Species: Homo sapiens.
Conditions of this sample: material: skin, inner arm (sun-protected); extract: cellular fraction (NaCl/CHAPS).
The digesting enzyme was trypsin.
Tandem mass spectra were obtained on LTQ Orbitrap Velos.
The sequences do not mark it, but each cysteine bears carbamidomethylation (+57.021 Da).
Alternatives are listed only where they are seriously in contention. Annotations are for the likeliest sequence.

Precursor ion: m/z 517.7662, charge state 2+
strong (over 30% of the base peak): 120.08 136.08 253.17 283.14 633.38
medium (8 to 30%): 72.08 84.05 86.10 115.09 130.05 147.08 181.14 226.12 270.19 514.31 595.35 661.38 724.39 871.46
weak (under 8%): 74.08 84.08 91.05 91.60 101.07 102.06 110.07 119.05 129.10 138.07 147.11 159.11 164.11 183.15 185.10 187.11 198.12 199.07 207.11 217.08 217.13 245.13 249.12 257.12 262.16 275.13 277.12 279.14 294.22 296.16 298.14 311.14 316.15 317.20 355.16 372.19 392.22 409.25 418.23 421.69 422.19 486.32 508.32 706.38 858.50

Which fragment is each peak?
immonium V (72.08), immonium E-H2O (84.05), immonium L/I (86.10), immonium E (102.06), immonium F (120.08), immonium Y (136.08), int(SV-CO) (159.11), y1-NH3 (164.11), y1 (181.14), int(SV) (187.11), int(ES-H2O) (199.07), int(ES) (217.08), int(FE-CO) (249.12), int(FE) (277.12), y2-NH3 (279.14), a2 (283.14), y2 (296.16), int(ESV-H2O) (298.14), b2 (311.14), int(ESV) (316.15), y3-NH3 (392.22), y3 (409.25), y4 (508.32), y5 (595.35), y6-H2O (706.38), y6 (724.39), y7 (871.46)

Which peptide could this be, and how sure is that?
1) YFESVLDR[Label:13C(6)]	confident